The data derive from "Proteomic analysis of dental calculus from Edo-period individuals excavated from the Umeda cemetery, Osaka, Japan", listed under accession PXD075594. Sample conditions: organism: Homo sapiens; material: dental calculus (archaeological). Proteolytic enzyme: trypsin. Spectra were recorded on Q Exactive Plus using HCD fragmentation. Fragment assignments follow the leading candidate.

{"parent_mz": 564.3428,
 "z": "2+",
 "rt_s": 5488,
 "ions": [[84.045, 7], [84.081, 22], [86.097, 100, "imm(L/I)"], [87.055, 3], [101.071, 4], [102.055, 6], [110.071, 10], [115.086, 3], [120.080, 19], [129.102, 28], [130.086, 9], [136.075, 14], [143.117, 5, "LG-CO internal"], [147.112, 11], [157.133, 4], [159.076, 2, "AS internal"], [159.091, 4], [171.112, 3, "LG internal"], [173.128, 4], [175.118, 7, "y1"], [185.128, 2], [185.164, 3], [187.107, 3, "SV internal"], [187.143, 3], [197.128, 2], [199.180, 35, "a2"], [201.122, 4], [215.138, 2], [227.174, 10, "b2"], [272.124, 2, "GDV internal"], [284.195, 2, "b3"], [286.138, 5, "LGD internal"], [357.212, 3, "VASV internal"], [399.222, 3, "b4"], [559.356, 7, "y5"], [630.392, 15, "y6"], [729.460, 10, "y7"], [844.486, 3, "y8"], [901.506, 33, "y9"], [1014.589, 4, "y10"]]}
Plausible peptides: {"LLGDVASVVVR": "99%"}
Mods: none | Calculated monoisotopic mass: 1126.6710 Da | Precursor error: +0.0 ppm | Bond coverage: 7 of 10 | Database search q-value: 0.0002 | Neutral mass: 1126.671 Da | Order taken from the database: S7-V10